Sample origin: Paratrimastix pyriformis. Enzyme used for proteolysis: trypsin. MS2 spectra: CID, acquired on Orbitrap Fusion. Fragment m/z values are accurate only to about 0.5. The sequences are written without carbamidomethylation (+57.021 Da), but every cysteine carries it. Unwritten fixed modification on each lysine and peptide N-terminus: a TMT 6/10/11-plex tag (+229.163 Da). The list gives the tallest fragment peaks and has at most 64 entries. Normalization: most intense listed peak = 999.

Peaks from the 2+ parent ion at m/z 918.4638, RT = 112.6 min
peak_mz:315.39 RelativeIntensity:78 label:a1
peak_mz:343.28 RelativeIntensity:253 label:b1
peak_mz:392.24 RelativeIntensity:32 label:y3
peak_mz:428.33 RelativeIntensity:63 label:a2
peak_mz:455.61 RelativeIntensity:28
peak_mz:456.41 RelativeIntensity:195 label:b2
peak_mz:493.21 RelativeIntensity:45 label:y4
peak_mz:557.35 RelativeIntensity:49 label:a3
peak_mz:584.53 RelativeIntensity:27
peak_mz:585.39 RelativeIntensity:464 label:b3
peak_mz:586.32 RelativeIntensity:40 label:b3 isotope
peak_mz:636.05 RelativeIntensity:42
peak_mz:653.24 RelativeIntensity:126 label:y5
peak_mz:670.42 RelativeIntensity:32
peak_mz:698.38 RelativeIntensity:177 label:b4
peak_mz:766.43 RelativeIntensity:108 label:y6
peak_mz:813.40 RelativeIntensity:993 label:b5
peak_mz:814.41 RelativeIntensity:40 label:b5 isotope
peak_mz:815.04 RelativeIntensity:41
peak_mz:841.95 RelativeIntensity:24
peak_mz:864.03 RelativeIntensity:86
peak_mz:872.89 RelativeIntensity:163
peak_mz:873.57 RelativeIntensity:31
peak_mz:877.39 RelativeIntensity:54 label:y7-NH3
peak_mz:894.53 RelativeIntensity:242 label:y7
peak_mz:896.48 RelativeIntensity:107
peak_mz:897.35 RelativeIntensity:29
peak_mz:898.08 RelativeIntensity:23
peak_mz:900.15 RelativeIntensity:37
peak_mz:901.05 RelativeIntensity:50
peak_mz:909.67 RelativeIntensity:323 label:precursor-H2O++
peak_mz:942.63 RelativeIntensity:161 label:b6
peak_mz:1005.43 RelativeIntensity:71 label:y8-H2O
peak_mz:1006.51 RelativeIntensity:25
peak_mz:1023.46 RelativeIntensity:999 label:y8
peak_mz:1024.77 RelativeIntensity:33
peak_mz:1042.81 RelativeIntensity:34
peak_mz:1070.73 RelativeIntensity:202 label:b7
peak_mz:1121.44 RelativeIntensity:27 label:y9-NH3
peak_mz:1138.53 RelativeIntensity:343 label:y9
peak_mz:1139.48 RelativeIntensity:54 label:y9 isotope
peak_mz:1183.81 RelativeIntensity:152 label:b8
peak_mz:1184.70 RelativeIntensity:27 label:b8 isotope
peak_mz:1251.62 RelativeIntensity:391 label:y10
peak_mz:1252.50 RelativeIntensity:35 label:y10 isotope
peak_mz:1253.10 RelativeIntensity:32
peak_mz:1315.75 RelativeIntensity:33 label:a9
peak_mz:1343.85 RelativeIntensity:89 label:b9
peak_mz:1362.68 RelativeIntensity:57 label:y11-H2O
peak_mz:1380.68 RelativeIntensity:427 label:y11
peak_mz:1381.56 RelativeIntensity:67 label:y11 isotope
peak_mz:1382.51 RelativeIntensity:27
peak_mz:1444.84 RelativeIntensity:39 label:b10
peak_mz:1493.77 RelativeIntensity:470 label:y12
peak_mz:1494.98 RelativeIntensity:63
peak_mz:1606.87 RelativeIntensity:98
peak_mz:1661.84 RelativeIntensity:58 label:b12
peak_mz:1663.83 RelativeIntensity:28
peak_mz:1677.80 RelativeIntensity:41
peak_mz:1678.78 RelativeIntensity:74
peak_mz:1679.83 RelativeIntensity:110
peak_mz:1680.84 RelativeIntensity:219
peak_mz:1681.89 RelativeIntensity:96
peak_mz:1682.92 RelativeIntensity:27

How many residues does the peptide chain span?
Residues: 13.

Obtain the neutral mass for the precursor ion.
The value is 1834.913 Da, the product of (m/z − 1.00728) and 2.

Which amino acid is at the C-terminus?
R (arginine).

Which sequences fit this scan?
  LIEIDEQLCTGCR | 99%